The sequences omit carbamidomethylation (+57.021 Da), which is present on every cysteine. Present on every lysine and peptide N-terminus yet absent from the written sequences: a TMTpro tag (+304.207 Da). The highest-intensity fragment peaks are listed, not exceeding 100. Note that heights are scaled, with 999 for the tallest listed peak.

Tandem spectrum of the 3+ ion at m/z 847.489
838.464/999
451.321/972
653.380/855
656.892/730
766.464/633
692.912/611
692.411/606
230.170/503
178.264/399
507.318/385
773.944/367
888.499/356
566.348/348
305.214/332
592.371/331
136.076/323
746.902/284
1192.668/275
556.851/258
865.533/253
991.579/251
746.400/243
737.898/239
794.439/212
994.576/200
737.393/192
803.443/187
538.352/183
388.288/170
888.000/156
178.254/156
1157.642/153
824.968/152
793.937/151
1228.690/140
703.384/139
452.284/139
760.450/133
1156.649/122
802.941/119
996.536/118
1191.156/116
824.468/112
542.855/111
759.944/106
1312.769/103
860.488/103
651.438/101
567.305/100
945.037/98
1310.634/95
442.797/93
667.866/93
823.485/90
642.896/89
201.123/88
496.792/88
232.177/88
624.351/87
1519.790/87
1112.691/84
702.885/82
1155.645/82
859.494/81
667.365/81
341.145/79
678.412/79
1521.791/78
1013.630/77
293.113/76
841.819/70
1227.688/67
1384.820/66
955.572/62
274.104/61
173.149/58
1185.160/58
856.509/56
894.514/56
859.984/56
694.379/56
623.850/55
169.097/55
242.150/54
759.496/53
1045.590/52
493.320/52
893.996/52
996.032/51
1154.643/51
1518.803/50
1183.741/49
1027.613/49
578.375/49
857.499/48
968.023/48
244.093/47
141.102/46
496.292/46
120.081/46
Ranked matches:
#1 FKEVAEAYEVLSDK [99%]
Molecular formula: C98[13C]21H189N19[15N]6O34 | Theoretical neutral mass: 2539.4355 Da | Intensity explained: 53% | Bonds covered: 13 of 13
Matched peaks: imm. F at 120.081, imm. Y at 136.076, int(LS) at 201.123, int(YE) at 293.113, whole tag at 305.214, b2++ at 442.797, y1+ at 451.321, b1+ at 452.284, b3++ at 507.318, b4++ at 556.851, y2+ at 566.348, b5++ at 592.371, y3+ at 653.380, b6++ at 656.892, b7++ at 692.411, b7++ isotope at 692.912, y4+ at 766.464, b8++ at 773.944, b9++ at 838.464, p-NH3+++ at 841.819, y5+ at 865.533, b10++ at 888.000, y6+ at 994.576, b3+ at 1013.630, b4+ at 1112.691, y7+ at 1157.642, b5+ at 1183.741, b6+ at 1312.769

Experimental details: The sample was taken from Mus musculus. Sample conditions: material: heart. The protease here was trypsin. Data were collected with HCD fragmentation on Orbitrap Fusion Lumos.